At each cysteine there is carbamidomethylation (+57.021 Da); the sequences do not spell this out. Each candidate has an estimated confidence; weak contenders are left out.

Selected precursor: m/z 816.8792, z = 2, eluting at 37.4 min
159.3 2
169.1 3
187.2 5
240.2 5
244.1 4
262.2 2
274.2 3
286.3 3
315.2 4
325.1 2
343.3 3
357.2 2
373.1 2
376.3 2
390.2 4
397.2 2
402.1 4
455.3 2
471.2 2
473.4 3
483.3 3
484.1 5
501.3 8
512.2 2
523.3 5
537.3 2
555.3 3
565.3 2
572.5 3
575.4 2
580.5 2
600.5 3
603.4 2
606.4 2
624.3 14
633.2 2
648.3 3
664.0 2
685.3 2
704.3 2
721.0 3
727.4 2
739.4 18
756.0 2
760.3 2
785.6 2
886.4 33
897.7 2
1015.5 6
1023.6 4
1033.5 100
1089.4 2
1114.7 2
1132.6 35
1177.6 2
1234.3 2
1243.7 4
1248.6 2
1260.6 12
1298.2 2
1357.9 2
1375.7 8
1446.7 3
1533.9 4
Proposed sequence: VSADQVFFDTFNSR, 90%
Chemical formula: C73H105N19O24
Share of listed intensity explained: 73%
Cleavages seen: 10 of 13
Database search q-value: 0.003
Observed mass: 1631.744 Da
Order not fixed by the main ion series: V1-S2, F11-N12, S13-R14
Fragment ions: y2 = 262.2 | y4 = 523.3 | y5 = 624.3 | y6 = 739.4 | y7 = 886.4 | y8 = 1033.5 | y9 = 1132.6 | y10 = 1260.6 | y11 = 1375.7 | y12 = 1446.7 | b2 = 187.2 | b5 = 501.3 | y2-H2O = 244.1 | y8-H2O = 1015.5 | y10-NH3 = 1243.7 | b2-H2O = 169.1 | b3-H2O = 240.2 | b5-H2O = 483.3 | b5-NH3 = 484.1 | a5 = 473.4

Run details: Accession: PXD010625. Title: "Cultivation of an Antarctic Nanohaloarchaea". Conditions of this sample: run type: fraction series; organism: Candidatus Nanohaloarchaeum antarcticus with Halorubrum lacusprofundi (enrichment co-culture); material: cells (whole cell protein extract); extract: SDS-PAGE gel slice, in-gel trypsin digest; fraction: gel slice below 52 kDa. Protein digestion was performed with trypsin. Note that the instrument was Orbitrap Fusion Lumos. Fragment tolerance: 0.5 m/z.